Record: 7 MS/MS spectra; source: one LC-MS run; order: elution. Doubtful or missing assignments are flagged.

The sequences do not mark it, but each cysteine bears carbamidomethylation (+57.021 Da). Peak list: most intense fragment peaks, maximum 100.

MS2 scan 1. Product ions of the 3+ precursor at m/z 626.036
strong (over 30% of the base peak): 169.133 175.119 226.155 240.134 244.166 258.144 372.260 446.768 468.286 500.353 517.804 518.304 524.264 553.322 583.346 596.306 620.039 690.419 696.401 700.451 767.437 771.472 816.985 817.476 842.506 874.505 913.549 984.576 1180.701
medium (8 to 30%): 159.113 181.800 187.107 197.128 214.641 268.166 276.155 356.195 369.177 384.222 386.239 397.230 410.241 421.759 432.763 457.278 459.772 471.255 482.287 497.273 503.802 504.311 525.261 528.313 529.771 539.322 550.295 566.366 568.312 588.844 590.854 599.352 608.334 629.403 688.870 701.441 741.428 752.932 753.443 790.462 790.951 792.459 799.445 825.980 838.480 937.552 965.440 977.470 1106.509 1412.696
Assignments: none made
Proposed peptide: no confident match
Precursor neutral mass: 1875.086 Da

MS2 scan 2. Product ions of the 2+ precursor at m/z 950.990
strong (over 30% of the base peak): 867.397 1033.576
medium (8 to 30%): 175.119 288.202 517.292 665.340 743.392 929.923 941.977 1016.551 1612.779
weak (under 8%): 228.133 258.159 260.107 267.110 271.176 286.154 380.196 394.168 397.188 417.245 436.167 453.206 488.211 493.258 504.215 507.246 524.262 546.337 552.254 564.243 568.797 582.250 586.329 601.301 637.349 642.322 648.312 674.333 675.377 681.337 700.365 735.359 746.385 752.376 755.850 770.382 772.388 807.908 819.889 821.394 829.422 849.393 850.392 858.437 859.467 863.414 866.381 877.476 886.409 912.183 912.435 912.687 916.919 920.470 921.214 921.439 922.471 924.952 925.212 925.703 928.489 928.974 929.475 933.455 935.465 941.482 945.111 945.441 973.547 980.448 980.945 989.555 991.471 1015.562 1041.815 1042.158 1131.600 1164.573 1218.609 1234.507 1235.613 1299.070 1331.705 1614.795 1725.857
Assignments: y1 at 175.12 | a2 at 258.16 | int. EH at 267.11 | y2-NH3 at 271.18 | b2 at 286.15 | y2 at 288.20 | b3-H2O at 397.19 | y3 at 417.25 | int. HLSD at 453.21 | int. TYEI at 507.25 | y8^2 at 517.29 | a4 at 524.26 | b4 at 552.25 | b10-H2O^2 at 601.30 | b5 at 665.34 | y12^2 at 743.39 | int. PRVTYE at 746.39 | b6 at 752.38 | y13^2 at 807.91 | b7-H2O at 849.39 | b7-H2O iso1 at 850.39 | b7 at 867.40 | precursor-H2O^2 at 941.48 | precursor-NH3^2 at 941.98 | y8-H2O at 1015.56 | y8-NH3 at 1016.55 | y8 at 1033.58 | y10-NH3 at 1218.61 | b13 at 1612.78 | b14 at 1725.86
Proposed peptide: WVEHLSDPRVTYEIR as its M+1 isotope, probability 99%
Chemical formula: C86H130N24O25
Precursor neutral mass: 1899.965 Da (M+1 peak)

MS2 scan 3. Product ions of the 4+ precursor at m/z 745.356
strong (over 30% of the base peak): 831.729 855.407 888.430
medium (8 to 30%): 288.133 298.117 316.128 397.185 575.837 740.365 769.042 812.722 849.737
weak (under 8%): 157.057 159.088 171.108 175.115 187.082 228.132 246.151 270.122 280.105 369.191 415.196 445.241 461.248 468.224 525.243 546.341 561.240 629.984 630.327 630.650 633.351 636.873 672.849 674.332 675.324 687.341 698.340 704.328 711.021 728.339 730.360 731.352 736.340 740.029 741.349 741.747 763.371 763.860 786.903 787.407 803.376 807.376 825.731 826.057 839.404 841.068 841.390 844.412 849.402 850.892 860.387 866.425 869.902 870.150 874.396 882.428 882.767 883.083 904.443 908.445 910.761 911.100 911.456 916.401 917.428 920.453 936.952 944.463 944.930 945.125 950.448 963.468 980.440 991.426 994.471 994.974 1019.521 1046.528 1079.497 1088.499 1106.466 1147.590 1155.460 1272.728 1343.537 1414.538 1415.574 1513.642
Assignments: y1 at 175.12 | y4 at 461.25 | b5 at 561.24 | y12^2 at 672.85 | b6 at 674.33 | y6 at 704.33 | y13^2 at 730.36 | y14^2 at 786.90 | y14^2 iso1 at 787.41 | b7 at 803.38 | y15^2 at 844.41 | b8 at 860.39 | y8 at 904.44 | y16^2 at 908.45 | y17^2 at 936.95 | b9 at 991.43
Proposed peptide: SMRDAIEGMNGQDLDGRNITVNEAQSR as its M+1 isotope, probability 75% / AM[Oxidation]RDAIEGMNGQDLDGRNITVNEAQSR as its M+1 isotope, probability 10%
More than one peptide fits the precursor and some of the fragments.
Precursor neutral mass: 2977.395 Da (M+1 peak)

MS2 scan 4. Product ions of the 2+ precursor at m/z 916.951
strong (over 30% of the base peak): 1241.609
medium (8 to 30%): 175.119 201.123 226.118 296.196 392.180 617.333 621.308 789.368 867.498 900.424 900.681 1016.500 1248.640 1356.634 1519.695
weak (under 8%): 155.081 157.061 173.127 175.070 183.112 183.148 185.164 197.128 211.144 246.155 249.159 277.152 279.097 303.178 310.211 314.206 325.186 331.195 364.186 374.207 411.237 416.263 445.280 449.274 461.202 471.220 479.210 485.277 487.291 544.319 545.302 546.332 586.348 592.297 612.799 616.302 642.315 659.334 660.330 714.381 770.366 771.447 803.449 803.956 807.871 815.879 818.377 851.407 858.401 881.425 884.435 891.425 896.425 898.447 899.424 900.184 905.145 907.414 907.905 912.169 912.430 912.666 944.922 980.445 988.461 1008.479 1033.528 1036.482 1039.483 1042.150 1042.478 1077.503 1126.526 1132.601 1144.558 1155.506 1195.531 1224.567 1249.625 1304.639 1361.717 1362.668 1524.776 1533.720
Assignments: a2 at 173.13 | y1 at 175.12 | b2-H2O at 183.11 | b2 at 201.12 | int. PQ at 226.12 | int. IY-CO at 249.16 | int. IY at 277.15 | int. YD at 279.10 | b3-H2O at 296.20 | y2 at 303.18 | b3 at 314.21 | int. PQV at 325.19 | int. SIY at 364.19 | int. IYD at 392.18 | y3 at 416.26 | int. SIYD at 479.21 | y4 at 545.30 | b5 at 592.30 | y10-NH3^2 at 612.80 | y10^2 at 621.31 | y5-H2O at 642.32 | y5 at 660.33 | y6 at 789.37 | y14-H2O^2 at 851.41 | y7-H2O at 899.42 | y8 at 1016.50 | y9 at 1144.56 | y10 at 1241.61 | y11 at 1356.63 | y12 at 1519.70
Proposed peptide: LSIYDPQVQEDQ[Deamidated]IQR, probability 95%
Chemical formula: C79H125N21O29
Precursor neutral mass: 1831.887 Da

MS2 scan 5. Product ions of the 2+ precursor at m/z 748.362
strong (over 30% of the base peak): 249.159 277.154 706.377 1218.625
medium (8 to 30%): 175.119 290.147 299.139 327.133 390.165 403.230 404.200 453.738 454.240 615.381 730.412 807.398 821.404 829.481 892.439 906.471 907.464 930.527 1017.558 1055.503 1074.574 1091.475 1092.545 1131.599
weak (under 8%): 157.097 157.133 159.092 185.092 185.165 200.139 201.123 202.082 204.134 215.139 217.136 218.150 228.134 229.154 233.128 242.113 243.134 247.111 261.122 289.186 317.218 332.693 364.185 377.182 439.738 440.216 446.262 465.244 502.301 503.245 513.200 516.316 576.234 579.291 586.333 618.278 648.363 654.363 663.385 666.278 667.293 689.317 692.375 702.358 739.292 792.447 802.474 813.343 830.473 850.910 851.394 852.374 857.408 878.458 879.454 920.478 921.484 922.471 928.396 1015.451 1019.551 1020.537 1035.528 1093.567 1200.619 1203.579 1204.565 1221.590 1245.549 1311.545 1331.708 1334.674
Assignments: y2 at 204.13 | a2 at 249.16 | b2 at 277.15 | y3 at 317.22 | int. PYE at 390.17 | b3 at 440.22 | y4 at 446.26 | int. YYAD at 513.20 | y6 at 706.38 | y7 at 821.40 | y8 at 892.44 | y9 at 1055.50
Proposed peptide: LYYYADPYELGK as its M+1 isotope, probability 99%
Chemical formula: C73H99N13O21
Precursor neutral mass: 1494.709 Da (M+1 peak)

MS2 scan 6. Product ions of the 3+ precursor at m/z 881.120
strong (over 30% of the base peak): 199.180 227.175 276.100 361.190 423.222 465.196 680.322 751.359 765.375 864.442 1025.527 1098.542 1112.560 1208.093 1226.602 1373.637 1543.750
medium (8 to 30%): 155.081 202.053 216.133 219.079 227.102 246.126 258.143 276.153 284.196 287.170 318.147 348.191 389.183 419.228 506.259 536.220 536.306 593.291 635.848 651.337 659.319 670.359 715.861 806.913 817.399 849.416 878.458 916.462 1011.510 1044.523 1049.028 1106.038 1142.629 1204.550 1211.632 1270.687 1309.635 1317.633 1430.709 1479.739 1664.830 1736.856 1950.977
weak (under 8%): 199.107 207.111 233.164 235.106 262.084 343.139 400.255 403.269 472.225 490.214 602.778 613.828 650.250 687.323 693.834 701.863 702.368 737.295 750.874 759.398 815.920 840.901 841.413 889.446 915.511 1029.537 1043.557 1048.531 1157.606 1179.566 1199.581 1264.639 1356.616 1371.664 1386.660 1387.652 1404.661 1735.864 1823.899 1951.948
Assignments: int. PE-CO at 199.11 | a2 at 199.18 | int. SF-CO at 207.11 | int. SK at 216.13 | int. PE at 227.10 | b2 at 227.18 | int. SF at 235.11 | b3 at 284.20 | int. ASK at 287.17 | int. ISF at 348.19 | int. IASK at 400.26 | int. SFIA at 419.23 | y4 at 465.20 | y9^2 at 506.26 | y5 at 593.29 | b11^2 at 635.85 | y6 at 680.32 | b12^2 at 715.86 | y7 at 751.36 | b7 at 759.40 | b14-H2O^2 at 806.91 | b14^2 at 815.92 | y8 at 864.44 | b15^2 at 889.45 | y9 at 1011.51 | b9 at 1043.56 | y18^2 at 1048.53 | y18^2 iso1 at 1049.03 | y10 at 1098.54 | y19^2 at 1106.04 | b10 at 1142.63 | y20^2 at 1179.57 | y21-NH3^2 at 1199.58 | y21^2 at 1208.09 | y11 at 1211.63 | y22^2 at 1264.64 | b11 at 1270.69 | y12 at 1371.66 | b12 at 1430.71
Proposed peptide: IIGFDNVRQVQCISFIASKPEGY, probability 75%
Precursor neutral mass: 2640.338 Da

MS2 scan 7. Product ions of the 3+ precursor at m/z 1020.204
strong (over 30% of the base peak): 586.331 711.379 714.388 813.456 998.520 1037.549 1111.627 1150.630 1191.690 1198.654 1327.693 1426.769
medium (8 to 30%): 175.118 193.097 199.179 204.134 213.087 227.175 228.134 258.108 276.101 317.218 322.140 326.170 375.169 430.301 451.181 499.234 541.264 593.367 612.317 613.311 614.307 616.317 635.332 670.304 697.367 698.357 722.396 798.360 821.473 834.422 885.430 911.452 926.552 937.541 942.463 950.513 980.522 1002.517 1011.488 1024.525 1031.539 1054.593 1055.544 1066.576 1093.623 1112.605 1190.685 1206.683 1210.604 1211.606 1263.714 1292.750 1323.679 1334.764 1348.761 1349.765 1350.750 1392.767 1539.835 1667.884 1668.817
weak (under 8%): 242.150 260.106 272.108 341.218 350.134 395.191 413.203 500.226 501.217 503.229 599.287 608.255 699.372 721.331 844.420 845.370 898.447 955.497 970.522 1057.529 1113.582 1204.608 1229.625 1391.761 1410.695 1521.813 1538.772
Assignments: none made
Proposed peptide: unassigned
Precursor neutral mass: 3057.590 Da

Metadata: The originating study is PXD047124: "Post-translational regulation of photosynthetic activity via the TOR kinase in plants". Material from Nicotiana benthamiana was analysed. The sample: material: leaf; treatment: vehicle (DMSO). Proteolytic enzyme: trypsin. Which instrument and fragmentation? Q Exactive and HCD.